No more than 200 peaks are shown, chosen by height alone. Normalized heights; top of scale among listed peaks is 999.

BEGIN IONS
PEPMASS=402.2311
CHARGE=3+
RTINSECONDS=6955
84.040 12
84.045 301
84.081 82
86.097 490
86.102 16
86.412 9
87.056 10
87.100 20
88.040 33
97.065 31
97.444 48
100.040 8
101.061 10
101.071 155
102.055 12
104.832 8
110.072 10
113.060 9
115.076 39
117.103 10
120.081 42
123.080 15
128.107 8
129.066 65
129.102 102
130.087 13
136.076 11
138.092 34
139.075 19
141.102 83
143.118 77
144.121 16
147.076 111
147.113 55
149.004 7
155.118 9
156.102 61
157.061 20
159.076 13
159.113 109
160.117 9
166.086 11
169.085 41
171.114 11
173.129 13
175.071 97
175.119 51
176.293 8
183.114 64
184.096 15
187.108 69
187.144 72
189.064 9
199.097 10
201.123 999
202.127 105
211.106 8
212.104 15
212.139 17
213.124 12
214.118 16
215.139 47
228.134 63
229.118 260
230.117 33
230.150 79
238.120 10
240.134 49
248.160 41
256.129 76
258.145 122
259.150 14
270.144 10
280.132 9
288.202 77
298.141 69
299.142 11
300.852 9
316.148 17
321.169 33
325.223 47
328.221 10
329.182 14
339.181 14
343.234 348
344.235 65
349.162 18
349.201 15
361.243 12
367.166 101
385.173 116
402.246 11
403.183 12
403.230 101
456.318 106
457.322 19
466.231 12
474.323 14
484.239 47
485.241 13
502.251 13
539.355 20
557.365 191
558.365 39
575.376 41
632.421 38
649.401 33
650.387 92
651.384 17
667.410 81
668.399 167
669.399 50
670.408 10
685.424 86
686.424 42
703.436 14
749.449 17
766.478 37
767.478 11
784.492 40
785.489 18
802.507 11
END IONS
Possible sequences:
- DLSSVQTLLTK, very strong, 99%
Chemical formula: C52H93N13O19
Error: +0.3 ppm
Intensity explained: 67%
Bond coverage: 9 of 10
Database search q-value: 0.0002
Protein match: Spectrin alpha chain, non-erythrocytic 1 (Sptan1, P16546)
Residues: 2007-2017
Protein's organism: Mus musculus
Explained peaks:
* 84.045 = immonium Q-NH3
* 84.081 = immonium K-NH3
* 86.097 = immonium L/I
* 88.040 = a1
* 101.071 = immonium Q
* 129.102 = y1-H2O
* 130.087 = y1-NH3
* 147.076 = int. SS-CO
* 147.113 = y1
* 157.061 = int. SS-H2O
* 159.113 = int. SV-CO
* 160.117 = int. SV-CO M+1
* 175.071 = int. SS
* 187.108 = int. SV
* 187.144 = int. TL-CO
* 201.123 = a2
* 202.127 = a2 M+1
* 211.106 = b2-H2O
* 215.139 = int. TL
* 228.134 = int. VQ
* 229.118 = b2
* 230.150 = y2-H2O
* 248.160 = y2
* 298.141 = b3-H2O
* 299.142 = b3-H2O M+1
* 316.148 = b3
* 328.221 = int. TLL
* 329.182 = int. VQT
* 343.234 = y3-H2O
* 344.235 = y3-H2O M+1
* 361.243 = y3
* 385.173 = b4-H2O
* 456.318 = y4-H2O
* 457.322 = y4-H2O M+1
* 474.323 = y4
* 484.239 = b5-H2O
* 485.241 = b5-H2O M+1
* 502.251 = b5
* 557.365 = y5-H2O
* 558.365 = y5-H2O M+1
* 575.376 = y5
* 685.424 = y6-H2O
* 686.424 = y6-H2O M+1
* 703.436 = y6
* 784.492 = y7-H2O
* 785.489 = y7-H2O M+1
* 802.507 = y7

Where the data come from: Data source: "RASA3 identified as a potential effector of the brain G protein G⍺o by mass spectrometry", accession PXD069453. Taxonomy: Mus musculus. Experimental condition: material: whole brain lysate immunoprecipitate; treatment: anti-Gαo IP, GDP; dose: 100 µM nucleotide; extract: gel plug in-gel tryptic digest. Digestion was done with trypsin. Mass spectrometer Q Exactive Plus, fragmentation HCD.